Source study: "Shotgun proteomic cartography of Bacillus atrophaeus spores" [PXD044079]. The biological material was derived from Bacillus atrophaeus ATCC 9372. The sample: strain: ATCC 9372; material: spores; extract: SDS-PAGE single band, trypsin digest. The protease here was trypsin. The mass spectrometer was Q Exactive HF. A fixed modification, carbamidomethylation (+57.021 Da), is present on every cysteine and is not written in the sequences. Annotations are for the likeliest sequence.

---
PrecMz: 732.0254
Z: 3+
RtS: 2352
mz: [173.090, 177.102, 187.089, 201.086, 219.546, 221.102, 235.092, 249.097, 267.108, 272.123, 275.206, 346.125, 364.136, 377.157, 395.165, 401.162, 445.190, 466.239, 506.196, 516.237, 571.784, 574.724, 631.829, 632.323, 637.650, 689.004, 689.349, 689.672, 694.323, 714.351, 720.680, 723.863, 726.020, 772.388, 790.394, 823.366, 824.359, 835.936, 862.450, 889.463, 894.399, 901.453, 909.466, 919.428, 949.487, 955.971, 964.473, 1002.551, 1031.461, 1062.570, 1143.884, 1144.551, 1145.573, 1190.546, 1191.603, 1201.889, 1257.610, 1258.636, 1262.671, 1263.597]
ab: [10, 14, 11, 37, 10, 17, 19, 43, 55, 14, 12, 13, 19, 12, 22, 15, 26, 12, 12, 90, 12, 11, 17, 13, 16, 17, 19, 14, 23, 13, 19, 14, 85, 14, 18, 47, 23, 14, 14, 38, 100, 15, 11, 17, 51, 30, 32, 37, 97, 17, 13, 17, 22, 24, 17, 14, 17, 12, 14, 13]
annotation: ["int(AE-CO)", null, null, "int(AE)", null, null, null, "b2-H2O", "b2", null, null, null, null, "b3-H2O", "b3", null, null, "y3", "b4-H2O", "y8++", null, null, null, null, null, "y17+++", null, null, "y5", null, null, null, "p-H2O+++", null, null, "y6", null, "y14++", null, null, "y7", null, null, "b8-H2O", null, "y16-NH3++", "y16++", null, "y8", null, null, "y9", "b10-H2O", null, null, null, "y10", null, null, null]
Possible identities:
#1 EHQEKDAVLLHAENNYQR (near certain)
Modified residues: none; Monoisotopic mass: 2193.0563 Da; Bonds covered: 11 of 17; Observed mass: 2193.054 Da; Order taken from the database: K5-V8, Y16-R18